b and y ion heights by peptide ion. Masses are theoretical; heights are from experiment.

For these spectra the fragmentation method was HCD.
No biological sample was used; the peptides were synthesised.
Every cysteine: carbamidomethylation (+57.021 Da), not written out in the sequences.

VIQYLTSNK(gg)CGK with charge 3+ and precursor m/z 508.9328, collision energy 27
147.113 80 y1
204.134 150 y2
213.160 579 b2
303.655 20 y4^2
341.218 260 b3
360.677 40 y5^2
364.165 370 y3
404.193 90 y6^2
454.716 410 y7^2
504.282 150 b4
511.258 260 y8^2
592.790 450 y9^2
606.303 260 y4
656.819 569 y10^2
661.332 50 b10^2
713.361 300 y11^2
720.346 320 y5
807.378 729 y6
908.425 999 y7
1021.510 500 y8
1184.573 240 y9

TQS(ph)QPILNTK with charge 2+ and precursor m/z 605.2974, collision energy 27
147.113 80 y1
230.114 539 b2
248.160 130 y2
343.216 50 y6^2
362.203 250 y3
397.112 50 b3
475.287 260 y4
525.170 40 b4
554.774 50 y9^2
588.372 50 y5
685.424 999 y6
735.307 20 b6
813.483 130 y7
980.481 380 y8

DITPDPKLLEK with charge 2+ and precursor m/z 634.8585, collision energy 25
147.113 80 y1
229.118 549 b2
276.155 50 y2
330.166 490 b3
364.239 40 y6^2
389.239 30 y3
421.753 20 y7^2
470.279 749 y8^2
502.324 20 y4
520.803 999 y9^2
542.246 60 b5
577.345 100 y10^2
727.471 470 y6
842.498 40 y7
880.477 20 b8
939.551 979 y8
993.562 40 b9
1040.599 210 y9
1122.604 50 b10

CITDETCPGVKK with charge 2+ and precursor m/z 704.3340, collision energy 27
147.113 80 y1
274.122 360 b2
275.208 120 y2
375.170 120 b3
490.197 80 b4
528.350 200 y5
567.777 160 y10^2
624.319 40 y11^2
688.381 80 y6
789.429 120 y7
918.471 160 y8
1033.498 240 y9
1134.546 999 y10